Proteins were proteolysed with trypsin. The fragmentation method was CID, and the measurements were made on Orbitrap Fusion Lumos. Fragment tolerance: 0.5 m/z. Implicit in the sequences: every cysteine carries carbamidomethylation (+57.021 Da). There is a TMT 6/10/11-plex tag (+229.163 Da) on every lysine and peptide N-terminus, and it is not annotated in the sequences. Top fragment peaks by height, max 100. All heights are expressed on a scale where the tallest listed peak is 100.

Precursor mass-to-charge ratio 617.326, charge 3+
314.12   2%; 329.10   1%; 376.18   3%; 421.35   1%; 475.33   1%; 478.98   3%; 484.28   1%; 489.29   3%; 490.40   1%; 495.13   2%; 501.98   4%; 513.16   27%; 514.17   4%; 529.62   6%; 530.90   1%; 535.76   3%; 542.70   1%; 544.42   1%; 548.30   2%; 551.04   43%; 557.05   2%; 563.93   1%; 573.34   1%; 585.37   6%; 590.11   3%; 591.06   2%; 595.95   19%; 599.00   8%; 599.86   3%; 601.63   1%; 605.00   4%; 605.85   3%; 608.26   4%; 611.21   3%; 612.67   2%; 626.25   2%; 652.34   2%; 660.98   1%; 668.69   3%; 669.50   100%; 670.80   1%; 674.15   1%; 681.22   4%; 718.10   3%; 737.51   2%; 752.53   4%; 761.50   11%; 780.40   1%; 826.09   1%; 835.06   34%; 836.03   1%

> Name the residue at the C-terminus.
Tyrosine (Y)

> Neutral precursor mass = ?
It comes to 1848.956 Da, via (m/z − 1.00728) × 3.

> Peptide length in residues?
Number of residues: 14.

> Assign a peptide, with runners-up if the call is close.
VLSRPNAQELPSM[Oxidation]Y
Reliability: high, 99%

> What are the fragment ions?
y4 at 513.16, y4 13C at 514.17, y5-H2O at 608.26, b10²⁺ at 669.50, b11²⁺ at 718.10, y13²⁺ or b12²⁺ at 761.50, b13²⁺ at 835.06

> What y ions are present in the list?
y4.

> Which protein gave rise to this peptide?
Prohibitin-2 (Phb2, Q5XIH7), residues 108 to 121.

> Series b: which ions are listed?
b10, b11 and b13.

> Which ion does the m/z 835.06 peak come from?
m/z: 835.06 | Ion: b13²⁺ | Description: the first 13 residues (VLSRPNAQELPSM), charge 2+